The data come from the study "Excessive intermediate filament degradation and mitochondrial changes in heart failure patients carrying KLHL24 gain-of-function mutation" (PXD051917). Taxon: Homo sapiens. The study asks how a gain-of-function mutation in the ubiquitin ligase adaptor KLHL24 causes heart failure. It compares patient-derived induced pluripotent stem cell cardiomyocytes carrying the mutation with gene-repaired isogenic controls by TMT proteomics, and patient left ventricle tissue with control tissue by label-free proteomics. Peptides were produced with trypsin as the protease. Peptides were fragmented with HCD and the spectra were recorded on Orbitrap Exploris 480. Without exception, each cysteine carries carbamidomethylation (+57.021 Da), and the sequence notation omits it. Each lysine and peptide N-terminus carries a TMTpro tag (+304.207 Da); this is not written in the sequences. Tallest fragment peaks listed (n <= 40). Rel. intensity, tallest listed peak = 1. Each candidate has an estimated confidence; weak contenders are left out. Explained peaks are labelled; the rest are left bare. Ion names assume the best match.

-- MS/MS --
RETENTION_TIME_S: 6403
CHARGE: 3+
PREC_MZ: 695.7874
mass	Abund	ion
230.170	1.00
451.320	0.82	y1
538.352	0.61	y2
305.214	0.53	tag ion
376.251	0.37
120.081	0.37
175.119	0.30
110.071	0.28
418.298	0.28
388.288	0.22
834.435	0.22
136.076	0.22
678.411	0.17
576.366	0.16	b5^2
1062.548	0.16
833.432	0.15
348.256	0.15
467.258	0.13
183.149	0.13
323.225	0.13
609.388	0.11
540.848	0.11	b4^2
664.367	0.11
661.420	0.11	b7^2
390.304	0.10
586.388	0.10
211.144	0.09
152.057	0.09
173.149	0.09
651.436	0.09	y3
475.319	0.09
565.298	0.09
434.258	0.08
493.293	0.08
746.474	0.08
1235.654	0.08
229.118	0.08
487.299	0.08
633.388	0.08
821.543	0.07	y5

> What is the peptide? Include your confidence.
1) KITEAIGIISK | 95%